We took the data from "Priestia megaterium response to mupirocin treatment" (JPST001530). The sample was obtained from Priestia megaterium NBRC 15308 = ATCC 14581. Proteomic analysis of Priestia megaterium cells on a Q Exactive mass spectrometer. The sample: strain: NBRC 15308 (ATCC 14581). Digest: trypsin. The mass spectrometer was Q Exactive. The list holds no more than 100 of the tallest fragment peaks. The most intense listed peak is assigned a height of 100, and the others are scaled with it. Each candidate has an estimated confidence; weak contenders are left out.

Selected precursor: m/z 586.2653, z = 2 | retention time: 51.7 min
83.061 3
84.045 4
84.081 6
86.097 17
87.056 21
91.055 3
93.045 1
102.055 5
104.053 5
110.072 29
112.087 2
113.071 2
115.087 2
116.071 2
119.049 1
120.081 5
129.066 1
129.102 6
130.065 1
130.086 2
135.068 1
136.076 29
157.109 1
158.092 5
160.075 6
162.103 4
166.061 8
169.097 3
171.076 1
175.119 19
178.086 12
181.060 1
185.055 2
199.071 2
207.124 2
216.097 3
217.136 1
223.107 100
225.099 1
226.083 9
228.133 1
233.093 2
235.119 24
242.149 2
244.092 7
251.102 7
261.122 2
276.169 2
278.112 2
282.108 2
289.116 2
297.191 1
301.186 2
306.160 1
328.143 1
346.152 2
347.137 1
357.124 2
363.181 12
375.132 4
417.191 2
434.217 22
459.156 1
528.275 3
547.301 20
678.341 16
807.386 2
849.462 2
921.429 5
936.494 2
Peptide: SYNEMLAGMR
Confidence: 99%
PTMs: none
Elemental formula: C48H78N14O16S2
Precursor error: -0.1 ppm
Bonds covered: 8 of 9
Species: Priestia megaterium
Fragment matches:
| m/z | ion |
|---|---|
| 84.045 | imm E-H2O |
| 86.097 | imm L/I |
| 87.056 | imm N |
| 102.055 | imm E |
| 104.053 | imm M |
| 112.087 | imm R-NH3 |
| 129.066 | int. AG |
| 136.076 | imm Y |
| 157.109 | y1-H2O |
| 158.092 | y1-NH3 |
| 175.119 | y1 |
| 216.097 | int. NE-CO |
| 223.107 | a2 |
| 226.083 | int. NE-H2O |
| 233.093 | b2-H2O |
| 242.149 | int. LAG |
| 244.092 | int. NE |
| 251.102 | b2 |
| 278.112 | int. YN |
| 306.160 | y2 |
| 346.152 | y3-NH3 |
| 347.137 | b3-H2O |
| 357.124 | int. NEM-H2O |
| 363.181 | y3 |
| 375.132 | int. NEM |
| 417.191 | y4-NH3 |
| 434.217 | y4 |
| 547.301 | y5 |
| 678.341 | y6 |
| 807.386 | y7 |
| 921.429 | y8 |